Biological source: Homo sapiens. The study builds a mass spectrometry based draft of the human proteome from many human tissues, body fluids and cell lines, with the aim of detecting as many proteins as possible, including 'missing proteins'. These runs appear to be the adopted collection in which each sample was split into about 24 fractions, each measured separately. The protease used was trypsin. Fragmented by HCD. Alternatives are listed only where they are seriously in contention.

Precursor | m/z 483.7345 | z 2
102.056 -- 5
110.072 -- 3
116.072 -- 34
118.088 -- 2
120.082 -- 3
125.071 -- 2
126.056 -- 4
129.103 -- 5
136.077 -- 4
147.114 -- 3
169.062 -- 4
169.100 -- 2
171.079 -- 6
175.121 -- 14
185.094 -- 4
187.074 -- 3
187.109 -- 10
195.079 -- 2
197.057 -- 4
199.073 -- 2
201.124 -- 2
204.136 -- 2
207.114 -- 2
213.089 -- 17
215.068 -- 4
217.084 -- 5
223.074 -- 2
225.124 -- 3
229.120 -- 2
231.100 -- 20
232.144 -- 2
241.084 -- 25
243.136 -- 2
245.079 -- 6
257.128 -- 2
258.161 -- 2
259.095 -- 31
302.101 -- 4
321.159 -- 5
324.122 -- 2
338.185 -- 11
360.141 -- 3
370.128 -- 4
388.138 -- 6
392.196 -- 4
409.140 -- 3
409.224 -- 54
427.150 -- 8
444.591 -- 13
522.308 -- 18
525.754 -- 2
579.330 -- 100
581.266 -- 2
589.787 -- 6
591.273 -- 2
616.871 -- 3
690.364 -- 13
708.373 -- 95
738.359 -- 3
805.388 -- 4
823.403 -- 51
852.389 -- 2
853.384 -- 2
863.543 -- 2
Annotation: 175.121 y1, 338.185 y2, 409.224 y3, 522.308 y4, 579.330 y5, 708.373 y6, 823.403 y7, 259.095 b2, 388.138 b3, 321.159 y2-NH3, 392.196 y3-NH3, 690.364 y6-H2O, 805.388 y7-H2O, 241.084 b2-H2O, 370.128 b3-H2O, 427.150 b4-H2O, 116.072 a1, 231.100 a2, 360.141 a3, 169.062 int EG-H2O, 187.074 int EG, 217.084 int DE-CO, 245.079 int DE, 302.101 int DEG, 102.056 immonium E, 136.077 immonium Y
Peptide call: (ac)-TDEGIAYR
Match confidence: confident
Chemical formula: C41H63N11O16
Precursor error: +9.3 ppm
From protein: Peroxiredoxin-2 (PRDX2, P32119)
Location: 120-127
Precursor neutral mass: 965.454 Da
Residues whose order the peaks leave open: none